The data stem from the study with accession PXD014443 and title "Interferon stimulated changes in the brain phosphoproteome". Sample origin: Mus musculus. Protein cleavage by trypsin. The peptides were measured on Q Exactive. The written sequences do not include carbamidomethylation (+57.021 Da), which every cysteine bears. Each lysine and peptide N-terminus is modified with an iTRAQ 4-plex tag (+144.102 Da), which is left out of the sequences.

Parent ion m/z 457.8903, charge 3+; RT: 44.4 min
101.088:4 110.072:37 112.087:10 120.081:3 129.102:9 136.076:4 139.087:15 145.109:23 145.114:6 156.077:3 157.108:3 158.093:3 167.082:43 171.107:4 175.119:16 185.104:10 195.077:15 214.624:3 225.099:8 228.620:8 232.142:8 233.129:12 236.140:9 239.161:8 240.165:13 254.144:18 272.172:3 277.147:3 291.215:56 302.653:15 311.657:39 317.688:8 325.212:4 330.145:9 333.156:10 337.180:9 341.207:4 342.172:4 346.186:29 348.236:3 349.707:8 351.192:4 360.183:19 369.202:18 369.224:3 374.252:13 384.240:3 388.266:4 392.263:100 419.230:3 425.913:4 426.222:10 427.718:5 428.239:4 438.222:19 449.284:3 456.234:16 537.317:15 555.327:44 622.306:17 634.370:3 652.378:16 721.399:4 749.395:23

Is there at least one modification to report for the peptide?
Yes. On the peptide: phosphorylation on S5.

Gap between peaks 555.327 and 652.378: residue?
Gap of 97.051 observed, consistent with residue mass 97.053 for proline (P).

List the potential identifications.
  SHSPS[Phospho]PYTK (0.99)

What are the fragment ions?
mz,ion
291.215,y1 +K
392.263,y2 +T
555.327,y3 +Y
652.378,y4 +P
232.142,b1 +S
369.202,b2 +H
185.104,b2^2+
456.234,b3 +S
228.620,b3^2+
277.147,b4^2+ +P
374.252,y2-H2O
537.317,y3-H2O
634.370,y4-H2O
317.688,y4-H2O^2+
721.399,y5-H3PO4
351.192,b2-H2O
438.222,b3-H2O
622.306,b5-H3PO4
311.657,b5-H3PO4^2+
360.183,b6-H3PO4^2+
341.207,a2
428.239,a3
225.099,internal HS
110.072,H immonium
136.076,Y immonium
145.109,cleaved tag